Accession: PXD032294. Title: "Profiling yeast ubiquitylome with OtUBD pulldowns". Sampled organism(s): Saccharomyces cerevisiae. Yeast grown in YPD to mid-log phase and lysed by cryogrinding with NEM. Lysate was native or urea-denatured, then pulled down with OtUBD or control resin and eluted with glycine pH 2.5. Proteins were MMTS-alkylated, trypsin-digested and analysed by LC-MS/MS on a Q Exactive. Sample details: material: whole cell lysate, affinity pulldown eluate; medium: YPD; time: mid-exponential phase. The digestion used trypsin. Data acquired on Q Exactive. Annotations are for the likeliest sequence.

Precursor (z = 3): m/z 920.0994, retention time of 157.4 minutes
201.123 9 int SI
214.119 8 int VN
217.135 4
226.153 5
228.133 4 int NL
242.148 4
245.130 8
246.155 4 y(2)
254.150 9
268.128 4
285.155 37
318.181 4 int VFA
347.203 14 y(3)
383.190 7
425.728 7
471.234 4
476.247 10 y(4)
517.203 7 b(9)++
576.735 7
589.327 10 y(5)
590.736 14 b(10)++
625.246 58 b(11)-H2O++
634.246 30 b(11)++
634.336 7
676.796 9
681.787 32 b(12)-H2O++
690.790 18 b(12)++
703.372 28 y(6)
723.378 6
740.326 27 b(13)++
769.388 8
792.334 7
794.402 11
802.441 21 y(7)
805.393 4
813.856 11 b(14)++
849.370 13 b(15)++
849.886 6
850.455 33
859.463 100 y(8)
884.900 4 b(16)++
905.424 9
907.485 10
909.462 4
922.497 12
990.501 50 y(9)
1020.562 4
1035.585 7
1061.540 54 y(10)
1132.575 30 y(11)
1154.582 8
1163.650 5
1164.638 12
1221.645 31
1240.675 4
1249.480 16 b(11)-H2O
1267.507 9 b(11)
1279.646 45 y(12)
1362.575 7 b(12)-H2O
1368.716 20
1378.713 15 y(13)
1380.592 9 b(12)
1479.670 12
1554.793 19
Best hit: DVHDGHEENFSIVFAAMGVNLETAR
ID confidence: 99%
Chemical formula: C119H180N34O40S; Bonds covered: 15 of 24; Organism: Saccharomyces cerevisiae; Neutral mass: 2757.276 Da; Residues whose order the peaks leave open: D1-N9, A24-R25